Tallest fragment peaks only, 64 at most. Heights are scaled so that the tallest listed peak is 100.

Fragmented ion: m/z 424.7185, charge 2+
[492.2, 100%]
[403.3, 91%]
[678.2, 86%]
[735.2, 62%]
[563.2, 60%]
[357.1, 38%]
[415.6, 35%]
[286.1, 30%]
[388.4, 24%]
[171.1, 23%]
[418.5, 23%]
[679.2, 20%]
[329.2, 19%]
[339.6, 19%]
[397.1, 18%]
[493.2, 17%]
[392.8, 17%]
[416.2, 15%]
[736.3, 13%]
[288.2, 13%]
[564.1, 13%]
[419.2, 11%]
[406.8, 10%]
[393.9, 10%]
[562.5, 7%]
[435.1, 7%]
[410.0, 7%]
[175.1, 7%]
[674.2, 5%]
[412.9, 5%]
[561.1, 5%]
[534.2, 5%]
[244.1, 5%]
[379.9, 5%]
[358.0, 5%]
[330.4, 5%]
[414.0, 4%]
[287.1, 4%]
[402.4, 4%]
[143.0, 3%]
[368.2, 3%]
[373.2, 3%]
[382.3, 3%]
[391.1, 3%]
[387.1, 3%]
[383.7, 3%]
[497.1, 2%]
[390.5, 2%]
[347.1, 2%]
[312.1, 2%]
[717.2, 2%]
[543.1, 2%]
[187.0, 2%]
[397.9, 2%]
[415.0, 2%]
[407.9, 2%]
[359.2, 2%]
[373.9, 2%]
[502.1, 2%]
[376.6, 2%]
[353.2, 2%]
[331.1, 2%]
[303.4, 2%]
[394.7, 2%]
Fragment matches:
mz,ion
175.1,y1
288.2,y2
435.1,y3
492.2,y4
563.2,y5
678.2,y6
339.6,y6++
735.2,y7
368.2,y7++
171.1,b2
286.1,b3
357.1,b4
561.1,b6
674.2,b7
717.2,y7-H2O
543.1,b6-H2O
143.0,a2
415.6,prec-H2O++
358.0,b4 isotope
493.2,y4 isotope
564.1,y5 isotope
679.2,y6 isotope
736.3,y7 isotope
Assignment: LGDAGM(+15.99)LR [99%]
Modified residues: oxidation on M6; Molecular formula: C34H61N11O12S; Mass error: +0.3 ppm; Cleavages seen: 7 of 7; Protein match: Ecotin (eco, P23827); Species: Escherichia coli; Order not fixed by the main ion series: none

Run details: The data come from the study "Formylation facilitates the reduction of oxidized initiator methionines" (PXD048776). Taxon: Escherichia coli. Sample details: method: C18 nanoLC, Orbitrap Fusion Lumos, positive mode, DDA CID. Proteins were proteolysed with trypsin. Acquired with CID fragmentation. Low-resolution MS/MS; allow 0.5 m/z on fragment masses.